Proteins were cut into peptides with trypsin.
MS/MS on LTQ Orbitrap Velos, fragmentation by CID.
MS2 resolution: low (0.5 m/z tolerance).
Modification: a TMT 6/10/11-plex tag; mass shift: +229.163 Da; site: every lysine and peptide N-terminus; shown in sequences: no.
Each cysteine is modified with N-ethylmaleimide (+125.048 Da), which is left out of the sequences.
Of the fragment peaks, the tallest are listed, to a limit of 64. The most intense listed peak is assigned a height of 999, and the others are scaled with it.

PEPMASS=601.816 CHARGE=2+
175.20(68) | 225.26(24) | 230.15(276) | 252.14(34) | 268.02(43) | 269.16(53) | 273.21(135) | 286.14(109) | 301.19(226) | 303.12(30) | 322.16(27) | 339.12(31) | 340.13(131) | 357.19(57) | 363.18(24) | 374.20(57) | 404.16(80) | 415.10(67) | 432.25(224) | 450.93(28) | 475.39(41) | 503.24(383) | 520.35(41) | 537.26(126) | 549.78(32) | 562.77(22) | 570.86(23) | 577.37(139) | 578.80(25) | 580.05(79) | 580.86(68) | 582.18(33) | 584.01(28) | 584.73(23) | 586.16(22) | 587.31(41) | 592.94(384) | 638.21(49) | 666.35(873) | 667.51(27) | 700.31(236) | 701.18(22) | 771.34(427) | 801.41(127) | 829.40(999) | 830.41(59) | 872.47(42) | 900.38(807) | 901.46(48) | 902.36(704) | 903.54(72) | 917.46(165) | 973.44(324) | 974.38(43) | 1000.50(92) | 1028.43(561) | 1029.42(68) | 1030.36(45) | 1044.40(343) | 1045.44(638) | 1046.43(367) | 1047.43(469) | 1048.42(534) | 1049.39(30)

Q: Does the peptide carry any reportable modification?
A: No, nothing to report.

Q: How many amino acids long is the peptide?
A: Number of residues: 8.

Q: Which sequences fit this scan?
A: AMAYYAQR, secure, 99%

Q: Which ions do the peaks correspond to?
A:
ion	m/z
y1	175.20
y4++	269.16
a1	273.21
y2-NH3	286.14
b1	301.19
y2	303.12
y3-NH3	357.19
y3	374.20
a2	404.16
b2	432.25
a3	475.39
b3	503.24
y4	537.26
parent-H2O++	592.94
b4	666.35
b4 iso1	667.51
y5	700.31
y5 iso1	701.18
y6	771.34
a5	801.41
b5	829.40
b5 iso1	830.41
a6	872.47
b6	900.38
b6 iso1	901.46
y7	902.36
y7 iso1	903.54
a7	1000.50
b7	1028.43
b7 iso1	1029.42